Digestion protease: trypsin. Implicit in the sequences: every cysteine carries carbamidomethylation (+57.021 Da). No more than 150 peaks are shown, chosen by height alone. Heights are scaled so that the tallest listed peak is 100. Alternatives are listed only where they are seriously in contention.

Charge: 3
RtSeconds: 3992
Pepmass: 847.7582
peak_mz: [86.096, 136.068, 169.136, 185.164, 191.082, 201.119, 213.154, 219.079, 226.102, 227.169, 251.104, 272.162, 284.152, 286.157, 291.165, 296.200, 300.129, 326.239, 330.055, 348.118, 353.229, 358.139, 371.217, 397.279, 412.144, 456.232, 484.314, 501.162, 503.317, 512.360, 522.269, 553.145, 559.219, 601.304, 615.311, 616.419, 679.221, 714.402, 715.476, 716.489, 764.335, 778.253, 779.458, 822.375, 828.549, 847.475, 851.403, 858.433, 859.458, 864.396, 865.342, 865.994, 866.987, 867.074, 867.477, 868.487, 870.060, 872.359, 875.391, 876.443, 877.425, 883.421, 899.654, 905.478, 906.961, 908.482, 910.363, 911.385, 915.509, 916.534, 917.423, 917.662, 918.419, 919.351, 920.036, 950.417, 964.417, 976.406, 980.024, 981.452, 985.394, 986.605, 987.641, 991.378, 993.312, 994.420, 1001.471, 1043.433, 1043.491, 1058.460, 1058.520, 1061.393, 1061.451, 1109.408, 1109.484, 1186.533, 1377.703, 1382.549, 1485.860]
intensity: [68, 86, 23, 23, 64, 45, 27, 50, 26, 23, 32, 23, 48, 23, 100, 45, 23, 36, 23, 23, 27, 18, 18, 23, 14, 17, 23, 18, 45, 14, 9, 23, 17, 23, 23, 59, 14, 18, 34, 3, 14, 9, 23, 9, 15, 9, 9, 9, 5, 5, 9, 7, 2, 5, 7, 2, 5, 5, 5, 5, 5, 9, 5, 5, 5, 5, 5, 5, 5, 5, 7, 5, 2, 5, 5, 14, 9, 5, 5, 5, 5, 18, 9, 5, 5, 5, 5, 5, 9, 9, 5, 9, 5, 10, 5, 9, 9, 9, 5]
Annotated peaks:
mz,ion
291.165,y3
86.096,imm(L/I)
191.082,a2
616.419,y6
219.079,b2
296.200,internal-PVV
503.317,y5
326.239,internal-LVI
715.476,y7
272.162,internal-SAL
397.279,internal-ALVI
615.311,b6
714.402,b7
986.605,y10
456.232,internal-PVVC
828.549,y8
1058.460,b10-NH3
716.489,y7 13C
Assignment: SMISPVVCSNSDDYSALVILVSGK
Estimated probability: 0.90
Monoisotopic mass: 2540.2502 Da
Explained intensity: 39%
Cleavages seen: 9 of 23
Neutral mass: 2540.253 Da